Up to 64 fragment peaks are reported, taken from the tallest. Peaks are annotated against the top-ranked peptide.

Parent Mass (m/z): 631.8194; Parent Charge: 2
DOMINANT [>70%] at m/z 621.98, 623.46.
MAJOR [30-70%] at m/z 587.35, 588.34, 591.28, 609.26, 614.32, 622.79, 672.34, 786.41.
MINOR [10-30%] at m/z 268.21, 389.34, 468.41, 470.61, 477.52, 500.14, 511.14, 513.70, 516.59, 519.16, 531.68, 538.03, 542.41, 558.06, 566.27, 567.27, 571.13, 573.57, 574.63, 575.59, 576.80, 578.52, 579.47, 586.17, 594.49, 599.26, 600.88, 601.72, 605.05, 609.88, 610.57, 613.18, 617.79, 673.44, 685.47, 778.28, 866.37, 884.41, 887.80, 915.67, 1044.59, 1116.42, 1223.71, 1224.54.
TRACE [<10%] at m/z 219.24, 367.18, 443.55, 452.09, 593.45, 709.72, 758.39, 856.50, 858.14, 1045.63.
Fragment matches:
y3	389.34
y6	672.34
y7	786.41
y8	915.67
y9	1044.59
b2	219.24
b5	591.28
b10	1116.42
b7-NH3	758.39
b8-H2O	856.50
y6 isotope	673.44
y9 isotope	1045.63
Best hit: FAEENPSVLEK
Reliability: 99%
PTMs: none
Theoretical neutral mass: 1261.6190 Da
Error: +4.1 ppm
Intensity explained: 21%
Organism: Serendipita vermifera

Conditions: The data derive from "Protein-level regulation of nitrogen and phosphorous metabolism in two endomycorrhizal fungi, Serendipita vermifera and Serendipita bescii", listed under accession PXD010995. Taxon: Serendipita vermifera MAFF 305830. Conditions of this sample: method: 2D LC-MS/MS, LTQ Orbitrap. The digesting enzyme was trypsin. Expect fragment mass errors of up to 0.5 m/z.